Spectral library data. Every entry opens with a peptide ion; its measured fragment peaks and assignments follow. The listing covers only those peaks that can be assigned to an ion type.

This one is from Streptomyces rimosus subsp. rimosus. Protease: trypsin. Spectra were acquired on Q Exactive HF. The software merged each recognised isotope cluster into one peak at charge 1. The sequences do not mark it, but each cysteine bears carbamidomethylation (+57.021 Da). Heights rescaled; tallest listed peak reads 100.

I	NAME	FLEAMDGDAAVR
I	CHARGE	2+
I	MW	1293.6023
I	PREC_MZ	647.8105
| 102.06 | 19.40 | imm. E
| 104.05 | 7.42 | imm. M
| 120.08 | 96.88 | imm. F
| 173.09 | 46.88 | int. EA-CO
| 175.12 | 42.06 | y1
| 183.08 | 8.55 | int. EA-H2O
| 201.09 | 64.65 | int. EA
| 215.14 | 10.77 | int. LE-CO
| 233.17 | 100.00 | a2
| 243.13 | 12.07 | int. LE
| 261.16 | 47.38 | b2
| 314.17 | 10.67 | int. LEA
| 390.20 | 17.70 | b3
| 416.26 | 39.82 | y4
| 461.24 | 6.33 | b4
| 588.31 | 54.22 | y6
| 703.34 | 47.02 | y7
| 834.38 | 44.11 | y8
| 905.41 | 58.69 | y9
| 1016.45 | 12.54 | y10-H2O
| 1034.46 | 72.84 | y10
Probability: 99%